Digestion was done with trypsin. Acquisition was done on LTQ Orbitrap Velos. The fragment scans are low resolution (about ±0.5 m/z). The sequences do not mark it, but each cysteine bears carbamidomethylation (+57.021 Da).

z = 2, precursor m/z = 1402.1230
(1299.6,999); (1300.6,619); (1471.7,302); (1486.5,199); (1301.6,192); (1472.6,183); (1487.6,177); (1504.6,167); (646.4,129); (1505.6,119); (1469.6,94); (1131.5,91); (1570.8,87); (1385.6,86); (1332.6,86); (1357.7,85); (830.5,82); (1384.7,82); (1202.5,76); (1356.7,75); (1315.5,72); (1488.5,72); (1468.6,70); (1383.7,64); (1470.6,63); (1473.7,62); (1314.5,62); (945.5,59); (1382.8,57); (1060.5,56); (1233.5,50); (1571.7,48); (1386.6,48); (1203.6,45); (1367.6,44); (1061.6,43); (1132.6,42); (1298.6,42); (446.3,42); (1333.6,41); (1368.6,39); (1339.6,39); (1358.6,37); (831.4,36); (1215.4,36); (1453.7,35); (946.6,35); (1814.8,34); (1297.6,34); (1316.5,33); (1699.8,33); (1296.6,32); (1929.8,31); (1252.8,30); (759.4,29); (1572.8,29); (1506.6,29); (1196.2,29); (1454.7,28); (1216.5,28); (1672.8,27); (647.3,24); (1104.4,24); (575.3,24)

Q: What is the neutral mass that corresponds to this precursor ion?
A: 2802.231 Da, obtained as 2 × (m/z − 1.00728).

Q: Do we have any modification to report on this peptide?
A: No reportable modification.

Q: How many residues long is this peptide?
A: A total of 29 residues.

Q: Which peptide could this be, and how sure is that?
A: DALNSGSAGTDDEVATPAADDAIAEAAER (prob. 0.99)

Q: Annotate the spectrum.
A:
y4	446.3
y5	575.3
y6	646.4
y7	759.4
y8	830.5
y9	945.5
y10	1060.5
y11	1131.5
y12	1202.5
y13	1299.6
y15	1471.7
y16	1570.8
y17	1699.8
y18	1814.8
y19	1929.8
y26++	1252.8
b12	1104.4
b13	1233.5
b14	1332.6
b16	1504.6
b18	1672.8
y14-H2O	1382.8
y14-NH3	1383.7
y15-H2O	1453.7
b13-H2O	1215.4
b14-H2O	1314.5
b14-NH3	1315.5
b15-H2O	1385.6
b16-H2O	1486.5
y6 M+1	647.3
y8 M+1	831.4
y9 M+1	946.6
y10 M+1	1061.6
y11 M+1	1132.6
y12 M+1	1203.6
y13 M+1	1300.6
b14-NH3 M+1	1316.5
b14 M+1	1333.6
y15 M+1	1472.6
b16 M+1	1505.6
y16 M+1	1571.7

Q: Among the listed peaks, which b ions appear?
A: b12, b13, b14, b16 and b18.

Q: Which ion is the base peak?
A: The ion observed at m/z 1299.6 is y13. It represents the last 13 residues (PAADDAIAEAAER), charge 1+.

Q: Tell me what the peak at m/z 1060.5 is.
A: Peak m/z 1060.5 -> y10: the last 10 residues (DDAIAEAAER), charge 1+.